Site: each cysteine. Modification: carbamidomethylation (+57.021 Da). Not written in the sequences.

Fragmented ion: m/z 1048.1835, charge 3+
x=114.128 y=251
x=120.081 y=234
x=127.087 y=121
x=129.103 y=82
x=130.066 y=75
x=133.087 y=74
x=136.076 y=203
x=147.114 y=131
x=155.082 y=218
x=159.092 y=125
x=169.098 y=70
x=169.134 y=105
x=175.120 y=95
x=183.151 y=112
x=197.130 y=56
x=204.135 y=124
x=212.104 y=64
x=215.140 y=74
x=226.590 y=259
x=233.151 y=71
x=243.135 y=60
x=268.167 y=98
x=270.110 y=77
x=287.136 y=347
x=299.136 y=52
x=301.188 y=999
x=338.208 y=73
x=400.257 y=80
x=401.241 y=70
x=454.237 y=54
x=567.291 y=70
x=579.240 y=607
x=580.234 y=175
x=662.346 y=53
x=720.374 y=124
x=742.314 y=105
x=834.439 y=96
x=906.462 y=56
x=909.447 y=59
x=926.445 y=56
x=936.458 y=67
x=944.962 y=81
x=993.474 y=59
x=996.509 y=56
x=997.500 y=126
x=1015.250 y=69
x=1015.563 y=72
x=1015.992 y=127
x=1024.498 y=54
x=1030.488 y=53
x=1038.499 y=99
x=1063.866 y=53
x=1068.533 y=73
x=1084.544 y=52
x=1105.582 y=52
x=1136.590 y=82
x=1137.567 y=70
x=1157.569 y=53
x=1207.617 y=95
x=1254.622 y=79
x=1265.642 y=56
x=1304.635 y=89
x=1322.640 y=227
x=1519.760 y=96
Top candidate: GPIENLFDHIADPVANNAWAYATN[Deamidated]FVPGK
Match probability: 95%
Lower-ranked matches: n/a
Mods: deamidation on N24; Molecular formula: C145H208N36O43; Theoretical neutral mass: 3141.5196 Da; Precursor error: +2.9 ppm; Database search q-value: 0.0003; Measured neutral mass: 3141.529 Da; Residues whose order the peaks leave open: G1-P2, E4-I10, P13-N17, A22-T23, N24-F25
Annotated peaks:
m/z 301.188: y3
m/z 120.081: imm(F)
m/z 1322.640: b12
m/z 155.082: b2
m/z 136.076: imm(Y)
m/z 147.114: y1
m/z 997.500: y9
m/z 159.092: imm(W)
m/z 204.135: y2
m/z 127.087: a2
m/z 169.134: PV-CO internal
m/z 268.167: b3
m/z 834.439: y8
m/z 1207.617: b11
m/z 1304.635: b12-H2O
m/z 1136.590: b10
m/z 129.103: y1-H2O
m/z 944.962: b18++
m/z 400.257: y4
m/z 1254.622: y11
m/z 215.140: IE-CO internal
m/z 1068.533: y10
m/z 567.291: PVANNA internal
m/z 936.458: b18-NH3++
m/z 243.135: IE internal
m/z 909.447: b17++
m/z 197.130: PV internal
m/z 662.346: y6

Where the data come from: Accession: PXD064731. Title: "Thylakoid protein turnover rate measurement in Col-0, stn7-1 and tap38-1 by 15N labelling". Taxonomy: Arabidopsis thaliana. Experimental condition: strain: Col-0; genotype: wild type; treatment: 15N metabolic labelling. The sample was digested using trypsin. Fragmentation was carried out by HCD, with Orbitrap Exploris 240 as the instrument.